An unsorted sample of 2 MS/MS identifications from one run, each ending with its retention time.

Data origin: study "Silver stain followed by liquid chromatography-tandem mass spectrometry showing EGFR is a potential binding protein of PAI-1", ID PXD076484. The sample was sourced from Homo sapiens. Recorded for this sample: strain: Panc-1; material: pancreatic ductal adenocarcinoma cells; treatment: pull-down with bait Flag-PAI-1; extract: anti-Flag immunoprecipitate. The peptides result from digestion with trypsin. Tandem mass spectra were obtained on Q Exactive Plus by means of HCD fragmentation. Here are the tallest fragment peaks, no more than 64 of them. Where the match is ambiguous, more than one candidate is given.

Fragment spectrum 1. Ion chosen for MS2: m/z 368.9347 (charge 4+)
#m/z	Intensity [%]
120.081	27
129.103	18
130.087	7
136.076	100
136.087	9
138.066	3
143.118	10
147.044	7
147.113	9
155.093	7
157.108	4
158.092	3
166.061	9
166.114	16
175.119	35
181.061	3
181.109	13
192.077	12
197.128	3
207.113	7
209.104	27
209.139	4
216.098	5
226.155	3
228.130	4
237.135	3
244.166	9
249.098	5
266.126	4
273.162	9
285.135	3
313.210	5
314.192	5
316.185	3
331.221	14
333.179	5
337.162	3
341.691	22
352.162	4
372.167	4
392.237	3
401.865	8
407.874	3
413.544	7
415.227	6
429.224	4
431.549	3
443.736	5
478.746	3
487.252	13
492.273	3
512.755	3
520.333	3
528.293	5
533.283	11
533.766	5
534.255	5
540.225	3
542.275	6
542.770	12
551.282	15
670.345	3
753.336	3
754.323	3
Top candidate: YAHQSGFHVDRR 99%
Peaks accounted for:
120.081  Imm-F
136.076  Imm-Y
157.108  y1-H2O
158.092  y1-NH3
166.114  y2^2
175.119  y1
181.109  AH-CO internal
207.113  a2
209.104  AH internal
209.139  HV-CO internal
216.098  QS internal
228.130  y5^3
237.135  HV internal
266.126  HQ internal
273.162  y4^2
285.135  FH internal
313.210  y2-H2O
314.192  y2-NH3
331.221  y2
333.179  y5-NH3^2
337.162  AHQ internal
341.691  y5^2
352.162  HVD internal
372.167  b3
413.544  y10^3
415.227  y6^2
429.224  y3-NH3
443.736  y7^2
487.252  y8^2
528.293  y4-NH3
542.275  y9-H2O^2
542.770  y9-NH3^2
551.282  y9^2
RT (min): 8.1

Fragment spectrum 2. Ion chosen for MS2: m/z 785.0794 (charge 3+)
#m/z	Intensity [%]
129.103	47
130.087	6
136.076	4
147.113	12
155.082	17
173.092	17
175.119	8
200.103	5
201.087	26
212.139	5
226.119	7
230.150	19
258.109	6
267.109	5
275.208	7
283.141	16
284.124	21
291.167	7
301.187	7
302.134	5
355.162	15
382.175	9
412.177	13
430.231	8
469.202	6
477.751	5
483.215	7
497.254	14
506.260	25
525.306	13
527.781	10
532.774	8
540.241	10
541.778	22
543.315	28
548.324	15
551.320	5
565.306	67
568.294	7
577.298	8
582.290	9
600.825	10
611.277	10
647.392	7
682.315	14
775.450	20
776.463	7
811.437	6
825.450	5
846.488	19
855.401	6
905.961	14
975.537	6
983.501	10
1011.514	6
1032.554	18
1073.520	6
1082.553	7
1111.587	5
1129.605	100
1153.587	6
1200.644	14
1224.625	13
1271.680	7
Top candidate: AETKLPGQEGAAAPGEAGAVC[Carbamidomethyl]LKK 99%
Peaks accounted for:
129.103  y1-H2O
130.087  y1-NH3
147.113  y1
155.082  PG internal
173.092  a2
200.103  GAA internal
201.087  b2
212.139  TK-H2O internal
226.119  APG internal
230.150  TK internal
258.109  QE internal
275.208  y2
283.141  PGQ internal
284.124  b3-H2O
302.134  b3
355.162  APGE internal
430.231  b4
469.202  PGQEG internal
477.751  b9^2
497.254  b10-H2O^2
506.260  b10^2
525.306  b5-H2O
532.774  b11-H2O^2
540.241  PGQEGA internal
541.778  b11^2
543.315  b5
548.324  y4
565.306  y11^2
568.294  b12-H2O^2
577.298  b12^2
600.825  y12^2
647.392  y5
775.450  y7
825.450  b8
846.488  y8
905.961  y19^2
975.537  y9
1011.514  b10
1032.554  y10
1082.553  b11
1111.587  y11-H2O
1129.605  y11
1153.587  b12
1200.644  y12
1224.625  b13
1271.680  y13
RT (min): 14.1